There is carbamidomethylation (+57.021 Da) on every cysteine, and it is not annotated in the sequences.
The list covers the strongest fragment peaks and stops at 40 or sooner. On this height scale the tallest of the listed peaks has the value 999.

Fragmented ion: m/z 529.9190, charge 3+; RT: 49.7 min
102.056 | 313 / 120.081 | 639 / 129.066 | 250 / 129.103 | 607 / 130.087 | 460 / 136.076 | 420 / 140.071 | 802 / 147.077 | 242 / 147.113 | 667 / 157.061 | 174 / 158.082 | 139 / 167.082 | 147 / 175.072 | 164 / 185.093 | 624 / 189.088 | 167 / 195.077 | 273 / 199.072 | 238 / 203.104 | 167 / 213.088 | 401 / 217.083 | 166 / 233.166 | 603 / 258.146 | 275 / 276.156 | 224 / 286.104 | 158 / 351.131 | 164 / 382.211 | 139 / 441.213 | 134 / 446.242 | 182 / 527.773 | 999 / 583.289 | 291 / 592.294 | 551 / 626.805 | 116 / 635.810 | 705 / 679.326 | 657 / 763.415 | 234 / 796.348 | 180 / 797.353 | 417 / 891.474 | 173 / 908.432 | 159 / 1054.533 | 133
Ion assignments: a1 at 102.06, y1-H2O at 129.10, y1-NH3 at 130.09, imm Y at 136.08, int SS-CO at 147.08, y1 at 147.11, int SS-H2O at 157.06, int SS at 175.07, int TS at 189.09, int SE-H2O at 199.07, a2 at 203.10, b2-H2O at 213.09, int SE at 217.08, y2-H2O at 258.15, y2 at 276.16, y6^2+ at 382.21, y7^2+ at 446.24, y8^2+ at 527.77, y9-H2O^2+ at 583.29, y9^2+ at 592.29, y10-H2O^2+ at 626.81, y10^2+ at 635.81, y11^2+ at 679.33, y6 at 763.42, y7 at 891.47, y8 at 1054.53
Peptide: ETSSEYQSRMLEK, confident, 99%
Modifications: none
Mass error: +6.6 ppm
Share of listed intensity explained: 65%
Source protein: Histamine N-methyltransferase (HNMT, P50135)
Protein positions: 118-130
Measured neutral mass: 1586.735 Da
Order not fixed by the main ion series: E1-T2, S8-L11

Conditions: The sample was prepared from Homo sapiens. Sample conditions: method: Q Exactive, LC-MS/MS. The peptides come from proteins digested with trypsin. The peptide ions were fragmented by HCD.